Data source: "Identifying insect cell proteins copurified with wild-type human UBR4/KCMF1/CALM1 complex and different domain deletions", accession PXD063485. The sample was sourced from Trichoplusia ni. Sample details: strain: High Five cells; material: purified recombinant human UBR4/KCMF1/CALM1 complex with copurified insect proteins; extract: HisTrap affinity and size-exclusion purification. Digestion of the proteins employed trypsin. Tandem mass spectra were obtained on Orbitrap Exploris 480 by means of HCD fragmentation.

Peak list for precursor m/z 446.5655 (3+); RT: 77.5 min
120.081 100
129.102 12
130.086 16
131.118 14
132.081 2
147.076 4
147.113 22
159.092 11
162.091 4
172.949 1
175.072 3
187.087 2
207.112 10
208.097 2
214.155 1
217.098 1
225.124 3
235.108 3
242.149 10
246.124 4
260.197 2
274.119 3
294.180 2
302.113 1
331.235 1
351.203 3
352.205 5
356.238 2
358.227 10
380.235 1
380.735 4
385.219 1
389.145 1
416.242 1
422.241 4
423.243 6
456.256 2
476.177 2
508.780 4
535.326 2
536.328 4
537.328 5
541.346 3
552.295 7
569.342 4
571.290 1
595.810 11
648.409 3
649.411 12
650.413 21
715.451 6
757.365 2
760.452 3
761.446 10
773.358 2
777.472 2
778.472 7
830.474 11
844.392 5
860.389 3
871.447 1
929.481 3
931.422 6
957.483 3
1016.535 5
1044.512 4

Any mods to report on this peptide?
Modifications to report: none.

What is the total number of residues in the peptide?
11 amino acid residues.

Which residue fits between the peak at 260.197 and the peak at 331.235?
For a gap of 71.038, the match is alanine (A), with residue mass 71.037.

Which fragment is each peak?
147.113 -> y1 +K, 260.197 -> y2 +I, 331.235 -> y3 +A, 715.451 -> y6 +IRD, 358.227 -> y6 2+, 830.474 -> y7 +D, 508.780 -> y8 2+ +W, 552.295 -> y9 2+ +S, 595.810 -> y10 2+ +S, 235.108 -> b2 +FS, 129.102 -> y1-H2O, 130.086 -> y1-NH3, 217.098 -> b2-H2O, 207.112 -> a2, 147.076 -> int. SS-CO, 175.072 -> int. SS, 246.124 -> int. SW-CO, 274.119 -> int. SW, 302.113 -> int. WD, 385.219 -> int. DIR, 389.145 -> int. SWD, 456.256 -> int. IRDA, 476.177 -> int. SSWD, 120.081 -> F immonium, 159.092 -> W immonium

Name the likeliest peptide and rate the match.
FSSWDIRDAIK
Reliability: confident, 99%
Alternative assignments: none

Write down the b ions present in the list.
b2.